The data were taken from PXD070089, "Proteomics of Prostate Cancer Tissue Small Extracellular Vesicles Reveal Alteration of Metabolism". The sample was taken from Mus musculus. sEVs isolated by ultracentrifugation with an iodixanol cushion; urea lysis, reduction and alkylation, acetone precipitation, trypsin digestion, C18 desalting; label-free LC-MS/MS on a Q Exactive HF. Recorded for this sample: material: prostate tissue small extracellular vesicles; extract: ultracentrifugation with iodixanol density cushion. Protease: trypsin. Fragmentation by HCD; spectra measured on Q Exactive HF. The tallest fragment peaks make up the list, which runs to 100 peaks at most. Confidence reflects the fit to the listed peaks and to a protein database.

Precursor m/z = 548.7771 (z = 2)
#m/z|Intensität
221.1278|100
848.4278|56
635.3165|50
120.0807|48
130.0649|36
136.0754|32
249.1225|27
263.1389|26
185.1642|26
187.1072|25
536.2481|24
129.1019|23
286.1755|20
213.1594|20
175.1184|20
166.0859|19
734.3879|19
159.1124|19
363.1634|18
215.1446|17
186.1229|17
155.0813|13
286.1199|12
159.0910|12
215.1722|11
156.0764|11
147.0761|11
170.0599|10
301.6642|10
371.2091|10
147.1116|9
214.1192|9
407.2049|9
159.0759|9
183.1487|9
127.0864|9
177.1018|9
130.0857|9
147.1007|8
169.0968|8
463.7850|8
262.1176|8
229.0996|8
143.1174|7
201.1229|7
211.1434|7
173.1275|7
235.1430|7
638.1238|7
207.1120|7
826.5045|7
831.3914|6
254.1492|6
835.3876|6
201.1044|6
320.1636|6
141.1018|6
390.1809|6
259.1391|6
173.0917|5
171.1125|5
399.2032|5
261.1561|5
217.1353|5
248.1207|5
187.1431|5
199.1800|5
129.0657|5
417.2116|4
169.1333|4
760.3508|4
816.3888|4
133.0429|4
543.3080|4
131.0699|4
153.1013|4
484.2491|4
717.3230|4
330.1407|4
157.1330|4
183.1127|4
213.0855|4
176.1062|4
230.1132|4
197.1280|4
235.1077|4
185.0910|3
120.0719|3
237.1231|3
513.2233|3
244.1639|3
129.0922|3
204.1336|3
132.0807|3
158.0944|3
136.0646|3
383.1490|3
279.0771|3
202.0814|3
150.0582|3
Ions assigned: {"Imm-F": 120.08, "y1-17": 158.09, "y1": 175.12, "a2": 221.13, "b2": 249.12, "y2-17": 259.14, "b3": 363.16, "y3-17": 390.18, "y3": 407.20, "y4": 536.25, "y5": 635.32, "y6": 734.39, "y7": 848.43}
Candidates, best first:
  TFNVVEMTR - 0.99
PTMs: none
Error: +1.2 ppm
Matched intensity: 34%
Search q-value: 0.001
Order taken from the database: T1-F2, M7-T8